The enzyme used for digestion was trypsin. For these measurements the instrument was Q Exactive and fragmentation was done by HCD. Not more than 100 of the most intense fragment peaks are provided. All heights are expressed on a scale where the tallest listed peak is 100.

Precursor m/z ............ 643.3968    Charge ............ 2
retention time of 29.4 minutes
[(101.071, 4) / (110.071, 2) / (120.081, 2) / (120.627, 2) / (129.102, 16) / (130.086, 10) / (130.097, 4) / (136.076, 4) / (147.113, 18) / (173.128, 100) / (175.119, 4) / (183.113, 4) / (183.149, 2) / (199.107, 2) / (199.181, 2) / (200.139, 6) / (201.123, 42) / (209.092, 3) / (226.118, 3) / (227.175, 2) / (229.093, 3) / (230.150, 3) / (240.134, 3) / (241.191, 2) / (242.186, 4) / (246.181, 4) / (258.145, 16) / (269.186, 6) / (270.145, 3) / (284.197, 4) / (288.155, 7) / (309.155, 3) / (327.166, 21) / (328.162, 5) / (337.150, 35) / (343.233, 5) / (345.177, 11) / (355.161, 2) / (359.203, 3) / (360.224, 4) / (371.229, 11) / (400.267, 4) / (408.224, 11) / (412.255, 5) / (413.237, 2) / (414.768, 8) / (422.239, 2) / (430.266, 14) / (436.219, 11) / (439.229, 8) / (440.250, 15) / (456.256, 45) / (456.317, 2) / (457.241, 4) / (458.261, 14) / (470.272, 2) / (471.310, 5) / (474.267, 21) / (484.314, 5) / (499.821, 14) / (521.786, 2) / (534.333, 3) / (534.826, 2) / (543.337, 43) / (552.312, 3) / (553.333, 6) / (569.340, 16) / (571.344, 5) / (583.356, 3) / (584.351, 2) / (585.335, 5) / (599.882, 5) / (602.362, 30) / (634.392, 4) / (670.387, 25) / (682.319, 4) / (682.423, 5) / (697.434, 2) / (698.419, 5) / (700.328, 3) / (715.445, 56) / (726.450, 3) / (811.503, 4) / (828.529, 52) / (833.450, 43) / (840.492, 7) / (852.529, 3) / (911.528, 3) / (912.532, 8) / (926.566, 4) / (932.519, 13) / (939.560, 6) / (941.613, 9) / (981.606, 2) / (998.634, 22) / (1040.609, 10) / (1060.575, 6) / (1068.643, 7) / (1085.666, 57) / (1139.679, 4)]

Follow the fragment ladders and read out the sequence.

From precursor m/z 643.3968 and charge 2+, the neutral mass comes to 1284.779 Da.

y ladder as read from the C-terminus, with water plus a proton (19.018) as the base:
y1 147.113: +128.095 = K
y2 246.181: +99.068 = V
y3 360.224: +114.043 = N
y4 474.267: +114.043 = N
y5 602.362: +128.095 = K
y6 715.445: +113.083 = L/I
y7 828.529: +113.084 = L/I
y8 941.613: +113.084 = L/I
y9 998.634: +57.021 = G
y10 1085.666: +87.032 = S
Intact peptide (MH+) less the final y ion: 200.12 = a gap (could be L/I + S, or T + V, in either order)

Start at 1.007 (a proton) and follow the b series from the N-terminus:
b2 201.123: +200.116 = a gap (could be L/I + S, or T + V, in either order)
b3 288.155: +87.032 = S
b4 345.177: +57.022 = G
b5 458.261: +113.084 = L/I
b6 571.344: +113.083 = L/I
b(n) 926.566: +355.222 = an unread stretch
b(n) 1040.609: +114.043 = N
b(n) 1139.679: +99.070 = V
Difference between MH+ less water and the last b ion: 128.10 = K

That gives [200.116]SGLLLKNNVK; these steps do not settle the rest. Mass does not tell L from I, so L stands for either.

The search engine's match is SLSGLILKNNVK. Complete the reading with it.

The gap of 200.116 is SL, calculated 200.116.
Its calculated mass is 1284.777 Da, and the precursor gives 1284.779.

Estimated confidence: confident, 99%
Matched peaks:
129.102 y1-H2O
130.086 y1-NH3
147.113 y1
173.128 a2
183.113 b2-H2O
199.181 int LI-CO
201.123 b2
227.175 int LI
229.093 int NN
240.134 int LSG-H2O
242.186 int LK
246.181 y2
258.145 int LSG
270.145 b3-H2O
284.197 int GLI
288.155 b3
327.166 b4-H2O
328.162 int NNV
345.177 b4
360.224 y3
371.229 int LSGL
414.768 y7^2+
430.266 a5
440.250 b5-H2O
457.241 y4-NH3
458.261 b5
470.272 int LKNN
471.310 y8^2+
474.267 y4
499.821 y9^2+
534.333 y10-H2O^2+
534.826 y10-NH3^2+
543.337 y10^2+
553.333 b6-H2O
571.344 b6
585.335 y5-NH3
599.882 y11^2+
602.362 y5
634.392 prec-H2O^2+
698.419 y6-NH3
715.445 y6
811.503 y7-NH3
828.529 y7
926.566 b9
941.613 y8
981.606 y9-NH3
998.634 y9
1040.609 b10
1068.643 y10-NH3
1085.666 y10
1139.679 b11
Probable second peptide in the scan: EPQVYTLPPSR (2+), giving y1 175.119, b3 355.161, y3 359.203, y4 456.256, y5 569.340, y6 670.387, y7 833.450, y8 932.519, y9 1060.575